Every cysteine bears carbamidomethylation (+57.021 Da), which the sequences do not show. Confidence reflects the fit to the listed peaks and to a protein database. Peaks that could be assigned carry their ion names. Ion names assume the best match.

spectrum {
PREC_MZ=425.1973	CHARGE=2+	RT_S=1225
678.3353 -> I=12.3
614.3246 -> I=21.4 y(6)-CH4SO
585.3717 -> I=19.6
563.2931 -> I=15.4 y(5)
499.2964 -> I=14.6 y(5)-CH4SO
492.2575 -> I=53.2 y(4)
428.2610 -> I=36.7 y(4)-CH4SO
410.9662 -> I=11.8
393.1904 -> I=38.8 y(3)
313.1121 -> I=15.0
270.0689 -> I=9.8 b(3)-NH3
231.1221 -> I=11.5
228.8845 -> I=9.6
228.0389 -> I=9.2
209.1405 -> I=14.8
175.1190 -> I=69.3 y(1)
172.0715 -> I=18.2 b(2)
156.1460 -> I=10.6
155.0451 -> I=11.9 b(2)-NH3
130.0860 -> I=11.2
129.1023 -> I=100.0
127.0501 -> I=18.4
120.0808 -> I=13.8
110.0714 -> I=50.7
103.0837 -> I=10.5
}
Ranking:
1. GNDAVM[Oxidation]AR	secure
PTMs: oxidation on M6
Formula: C32H56N12O13S
Theoretical neutral mass: 848.3811 Da
Bonds covered: 5 of 7
Residues whose order the peaks leave open: G1-N2, M6-A7

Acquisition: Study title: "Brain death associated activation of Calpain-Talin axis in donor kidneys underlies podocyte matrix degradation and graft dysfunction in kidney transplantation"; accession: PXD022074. The sample was sourced from Homo sapiens. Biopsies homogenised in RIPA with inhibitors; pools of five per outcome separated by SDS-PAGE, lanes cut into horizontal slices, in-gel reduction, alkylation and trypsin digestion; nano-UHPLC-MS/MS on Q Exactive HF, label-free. The peptides come from proteins digested with trypsin. The spectra were recorded on Q Exactive HF.